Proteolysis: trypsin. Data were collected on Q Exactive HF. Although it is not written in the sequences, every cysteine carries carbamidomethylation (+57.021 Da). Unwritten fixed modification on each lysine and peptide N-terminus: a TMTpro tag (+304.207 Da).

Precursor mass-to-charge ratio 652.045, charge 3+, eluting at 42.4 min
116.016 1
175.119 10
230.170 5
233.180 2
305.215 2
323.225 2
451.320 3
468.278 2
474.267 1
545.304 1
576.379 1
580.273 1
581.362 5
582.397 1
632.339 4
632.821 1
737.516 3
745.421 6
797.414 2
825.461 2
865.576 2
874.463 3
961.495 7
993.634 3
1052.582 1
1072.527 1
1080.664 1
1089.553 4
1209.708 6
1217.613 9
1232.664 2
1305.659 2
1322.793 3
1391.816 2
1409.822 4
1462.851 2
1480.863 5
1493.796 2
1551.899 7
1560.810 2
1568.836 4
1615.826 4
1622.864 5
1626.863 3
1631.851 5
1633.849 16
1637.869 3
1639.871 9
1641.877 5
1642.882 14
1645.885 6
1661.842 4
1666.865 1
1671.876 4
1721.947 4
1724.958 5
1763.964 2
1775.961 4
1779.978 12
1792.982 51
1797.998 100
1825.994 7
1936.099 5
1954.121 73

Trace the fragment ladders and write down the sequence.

With m/z 652.045 and charge 3+, the precursor has a neutral mass of 1953.113 Da.

y ions: C-terminus first, starting mass water plus a proton (19.018):
y1 175.119: +156.101 = R
y? 474.267: +299.148 = a gap that may be L/I + W (this step gives no order)
y? 545.304: +71.037 = A
y? 632.339: +87.035 = S
y? 745.421: +113.082 = L/I
y? 874.463: +129.042 = E
y? 961.495: +87.032 = S
y? 1089.553: +128.058 = Q
y? 1217.613: +128.060 = Q
Delta mass, final y ion to intact peptide (MH+): 736.51 = K(+304.21) with the terminal +304.21

For the b series, read from the N-terminus and start from a proton (1.007):
b1 737.516: +736.509 = K(+304.21) with the terminal +304.21
b2 865.576: +128.060 = Q
b3 993.634: +128.058 = Q
b4 1080.664: +87.030 = S
b5 1209.708: +129.044 = E
b6 1322.793: +113.085 = L/I
b7 1409.822: +87.029 = S
b8 1480.863: +71.041 = A
b9 1551.899: +71.036 = A
The last b ion falls 384.21 short of MH+ minus water, which corresponds to a gap, not read here

Joining the ladders at b 1551.899 and y 175.119: 228.11 = a gap that may be D + L/I, or E + V, or M + P (this step gives no order)

From these steps alone: KQQSELSAA[228.11]R. Any L could be I.

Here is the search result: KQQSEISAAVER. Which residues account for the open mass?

- VE: calculated 228.111, observed 228.11
Peptide mass: 1953.114 Da (calculated).

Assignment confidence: 0.99
Fragment ions: [(175.119, "y1"), (305.215, "cleaved tag"), (474.267, "y4"), (545.304, "y5"), (632.339, "y6"), (737.516, "b1"), (745.421, "y7"), (865.576, "b2"), (874.463, "y8"), (961.495, "y9"), (993.634, "b3"), (1072.527, "y10-NH3"), (1080.664, "b4"), (1089.553, "y10"), (1209.708, "b5"), (1217.613, "y11"), (1322.793, "b6"), (1391.816, "b7-H2O"), (1409.822, "b7"), (1462.851, "b8-H2O"), (1480.863, "b8"), (1551.899, "b9"), (1954.121, "parent")]